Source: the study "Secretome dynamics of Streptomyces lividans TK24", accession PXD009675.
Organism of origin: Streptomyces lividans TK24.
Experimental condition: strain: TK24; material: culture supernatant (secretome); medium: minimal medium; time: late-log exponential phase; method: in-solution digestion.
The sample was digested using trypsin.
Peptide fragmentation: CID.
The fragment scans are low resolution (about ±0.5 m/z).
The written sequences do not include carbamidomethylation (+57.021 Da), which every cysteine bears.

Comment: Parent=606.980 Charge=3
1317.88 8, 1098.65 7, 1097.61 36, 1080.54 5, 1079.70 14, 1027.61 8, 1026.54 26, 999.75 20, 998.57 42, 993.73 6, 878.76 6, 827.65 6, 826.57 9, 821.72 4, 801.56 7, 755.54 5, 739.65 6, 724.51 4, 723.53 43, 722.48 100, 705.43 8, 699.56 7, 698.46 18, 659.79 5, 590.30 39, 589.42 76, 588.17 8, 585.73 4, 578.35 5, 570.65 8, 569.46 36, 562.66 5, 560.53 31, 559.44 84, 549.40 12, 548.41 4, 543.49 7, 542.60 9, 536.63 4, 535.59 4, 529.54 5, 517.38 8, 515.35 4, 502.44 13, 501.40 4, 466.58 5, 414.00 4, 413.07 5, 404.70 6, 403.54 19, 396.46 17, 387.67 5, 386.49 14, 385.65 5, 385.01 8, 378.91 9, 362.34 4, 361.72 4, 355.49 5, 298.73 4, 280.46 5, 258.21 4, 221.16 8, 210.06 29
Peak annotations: y4 at 502.44, y5 at 559.44, y6 at 722.48, y9 at 993.73, b6 at 569.46, b7 at 698.46, b8 at 755.54, b9 at 826.57, b11 at 998.57, b12 at 1097.61, b12²⁺ at 549.40, b14 at 1317.88, y2-NH3 at 258.21, y6-NH3 at 705.43, b12-H2O at 1079.70, y5 iso1 at 560.53, b6 iso1 at 570.65, b7 iso1 at 699.56, y6 iso1 at 723.53, b9 iso1 at 827.65, b11 iso1 at 999.75, b12-H2O iso1 at 1080.54, b12 iso1 at 1098.65
ID: LALDGVEGAN[Deamidated]GVYGVQQK (prob. 98%)
PTMs: deamidation on N10
Monoisotopic mass: 1817.9159 Da
Source protein: Lipoprotein (SLIV_13700, A0ABN4DSC4)
Protein positions: 223-240
Taxon: Streptomyces lividans